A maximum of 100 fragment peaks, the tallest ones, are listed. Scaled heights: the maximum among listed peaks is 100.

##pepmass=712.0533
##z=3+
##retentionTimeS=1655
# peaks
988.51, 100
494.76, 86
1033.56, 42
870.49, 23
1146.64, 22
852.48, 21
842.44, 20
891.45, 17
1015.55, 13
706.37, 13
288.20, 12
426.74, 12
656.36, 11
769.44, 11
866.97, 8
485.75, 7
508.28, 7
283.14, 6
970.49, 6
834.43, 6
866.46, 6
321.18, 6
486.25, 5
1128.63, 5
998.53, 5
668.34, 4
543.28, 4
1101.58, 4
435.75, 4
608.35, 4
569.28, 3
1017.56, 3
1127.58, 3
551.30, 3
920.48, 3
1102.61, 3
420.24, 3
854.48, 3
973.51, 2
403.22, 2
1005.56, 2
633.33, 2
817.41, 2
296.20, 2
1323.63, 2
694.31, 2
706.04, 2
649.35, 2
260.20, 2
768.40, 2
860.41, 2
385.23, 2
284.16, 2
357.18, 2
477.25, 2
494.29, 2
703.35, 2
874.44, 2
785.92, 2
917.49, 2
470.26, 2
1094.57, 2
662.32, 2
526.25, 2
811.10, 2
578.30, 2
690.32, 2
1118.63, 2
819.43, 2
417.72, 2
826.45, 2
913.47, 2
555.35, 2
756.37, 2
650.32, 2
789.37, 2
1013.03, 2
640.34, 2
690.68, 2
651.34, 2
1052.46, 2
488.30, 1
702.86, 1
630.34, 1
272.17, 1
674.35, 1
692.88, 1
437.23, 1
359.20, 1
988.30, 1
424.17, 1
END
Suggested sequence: KGDELILTYIPGQGTQVSSK [secure, 99%]
PTMs: none
Formula: C94H156N24O32
Precursor error: +3.0 ppm
Explained intensity: 75%
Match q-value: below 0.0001
Organism: Myxococcus xanthus
Neutral mass: 2133.138 Da
Residues whose order the peaks leave open: K1-L5, T15-Q16, S18-K20
Marked peaks:
| m/z | ion |
|---|---|
| 283.14 | b3-H2O |
| 321.18 | y3 |
| 385.23 | b7^2+ |
| 403.22 | y4-NH3 |
| 417.72 | y8^2+ |
| 420.24 | y4 |
| 426.74 | b8-H2O^2+ |
| 435.75 | b8^2+ |
| 485.75 | y10-H2O^2+ |
| 486.25 | y10-NH3^2+ |
| 494.76 | y10^2+ |
| 508.28 | b9-H2O^2+ |
| 526.25 | b5-NH3 |
| 543.28 | b5 |
| 551.30 | y11^2+ |
| 649.35 | y6 |
| 656.36 | b6 |
| 674.35 | y13-H2O^2+ |
| 706.04 | p-H2O^3+ |
| 706.37 | y7 |
| 769.44 | b7 |
| 817.41 | y8-NH3 |
| 834.43 | y8 |
| 852.48 | b8-H2O |
| 870.49 | b8 |
| 891.45 | y9 |
| 970.49 | y10-H2O |
| 988.51 | y10 |
| 1005.56 | a9 |
| 1015.55 | b9-H2O |
| 1033.56 | b9 |
| 1101.58 | y11 |
| 1128.63 | b10-H2O |
| 1146.64 | b10 |

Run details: The sample is from Myxococcus xanthus DK 1622. The digestion used trypsin. Peptides were fragmented with HCD and the spectra were recorded on Orbitrap Exploris 480.